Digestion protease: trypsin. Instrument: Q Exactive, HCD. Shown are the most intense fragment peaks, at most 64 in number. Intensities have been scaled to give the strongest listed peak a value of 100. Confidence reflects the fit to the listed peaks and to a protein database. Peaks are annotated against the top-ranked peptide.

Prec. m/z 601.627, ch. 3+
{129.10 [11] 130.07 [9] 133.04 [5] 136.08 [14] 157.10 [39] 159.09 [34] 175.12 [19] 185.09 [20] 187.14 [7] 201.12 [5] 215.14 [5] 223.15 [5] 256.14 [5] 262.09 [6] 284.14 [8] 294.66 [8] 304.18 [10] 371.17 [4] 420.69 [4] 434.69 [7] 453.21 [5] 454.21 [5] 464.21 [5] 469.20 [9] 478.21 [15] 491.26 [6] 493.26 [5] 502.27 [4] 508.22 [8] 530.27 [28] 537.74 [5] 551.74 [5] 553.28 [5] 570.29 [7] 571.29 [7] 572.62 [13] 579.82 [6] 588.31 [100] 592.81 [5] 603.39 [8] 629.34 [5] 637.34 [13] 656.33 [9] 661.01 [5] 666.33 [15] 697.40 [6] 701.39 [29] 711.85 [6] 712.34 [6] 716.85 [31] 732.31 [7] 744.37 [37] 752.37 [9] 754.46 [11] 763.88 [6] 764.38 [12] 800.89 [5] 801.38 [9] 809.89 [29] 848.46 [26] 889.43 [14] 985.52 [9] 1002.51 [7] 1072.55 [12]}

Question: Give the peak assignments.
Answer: 175.12 (y(1)+), 491.26 (y(4)+), 588.31 (y(5)+), 294.66 (y(5)++), 701.39 (y(6)+), 848.46 (y(7)+), 985.52 (y(8)+), 493.26 (y(8)++), 1072.55 (y(9)+), 666.33 (y(11)++), 716.85 (y(12)++), 809.89 (y(13)++), 572.62 (y(14)+++), 185.09 (b(2)+), 371.17 (b(3)+), 478.21 (b(8)++), 551.74 (b(9)++), 570.29 (y(5)-H2O+), 571.29 (y(5)-NH3+), 800.89 (y(13)-H2O++), 801.38 (y(13)-NH3++), 454.21 (b(4)-H2O+), 469.20 (b(8)-H2O++), 157.10 (a(2)+), 256.14 (int(PW-CO)), 262.09 (int(TC(+57.02))), 284.14 (int(PW)), 133.04 (Imm-C(cam)), 159.09 (Imm-W)

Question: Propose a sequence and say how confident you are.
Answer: SPWTC(+57.02)VSHFLPTSQR
Confidence: 99%